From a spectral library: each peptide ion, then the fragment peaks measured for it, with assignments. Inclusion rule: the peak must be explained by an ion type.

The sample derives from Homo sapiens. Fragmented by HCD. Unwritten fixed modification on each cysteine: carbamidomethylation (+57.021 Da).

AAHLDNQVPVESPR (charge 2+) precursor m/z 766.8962
110.072 292 Imm-H
209.106 31 AH internal
223.157 42 HL-CO internal
251.151 113 HL internal
255.145 44 y2-NH3
280.141 428 b3
359.204 235 y3
365.231 38 a4
366.178 31 HLD internal
393.225 119 b4
488.250 41 y4
508.254 111 b5
622.296 43 b6
667.346 38 y6-NH3
684.371 999 y6
687.352 48 y12-NH3^2
695.862 196 y12^2
733.334 80 b7-NH3
750.350 165 b7
783.435 205 y7
832.401 46 b8-NH3
849.428 115 b8
911.503 43 y8
1025.542 319 y9
1123.548 41 y10-NH3
1140.571 456 y10
1253.650 260 y11
P(correct): 99%